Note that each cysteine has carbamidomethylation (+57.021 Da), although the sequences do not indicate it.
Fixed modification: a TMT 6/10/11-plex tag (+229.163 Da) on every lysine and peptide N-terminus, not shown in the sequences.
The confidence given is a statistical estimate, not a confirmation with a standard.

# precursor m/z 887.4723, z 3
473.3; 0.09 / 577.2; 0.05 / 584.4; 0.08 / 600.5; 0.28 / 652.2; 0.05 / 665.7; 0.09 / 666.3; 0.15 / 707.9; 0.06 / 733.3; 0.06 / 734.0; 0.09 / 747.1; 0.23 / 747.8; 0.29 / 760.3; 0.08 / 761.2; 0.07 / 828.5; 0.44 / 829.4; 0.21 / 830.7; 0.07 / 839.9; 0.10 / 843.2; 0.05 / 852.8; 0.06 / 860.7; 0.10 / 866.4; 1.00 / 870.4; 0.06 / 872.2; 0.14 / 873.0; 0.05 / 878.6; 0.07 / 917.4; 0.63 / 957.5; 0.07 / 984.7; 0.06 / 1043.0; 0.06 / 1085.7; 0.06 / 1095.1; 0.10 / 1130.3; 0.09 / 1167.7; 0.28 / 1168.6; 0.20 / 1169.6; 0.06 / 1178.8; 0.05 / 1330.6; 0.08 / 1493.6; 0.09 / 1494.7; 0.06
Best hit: GQ(+0.98)YGHVVIDMYPLEPGSNPK [80%]
Fragment ions: 473.3 = y2 +PK, 828.5 = y6, 957.5 = y7 +E, 1167.7 = y9 +PL, 584.4 = y9++, 872.2 = b6, 600.5 = b9++ +VID, 1493.6 = b11 +MY, 747.8 = b11++, 852.8 = b13++ +PL, 917.4 = b14++ +E, 1085.7 = b18-H2O++, 665.7 = y10++ or b10++, 1330.6 = b10 or y10, 829.4 = y6 M+1, 1168.6 = y9 M+1, 1494.7 = b11 M+1

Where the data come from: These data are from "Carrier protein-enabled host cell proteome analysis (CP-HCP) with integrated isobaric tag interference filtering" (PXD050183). This one is from Escherichia coli. Sample conditions: strain: DH5-alpha; material: cell lysate digest; medium: LB broth. The protein sample was treated with trypsin for digestion. The instrument in this experiment was Orbitrap Fusion; ions were fragmented by CID. Fragments were measured at unit resolution, so match them within 0.5 m/z.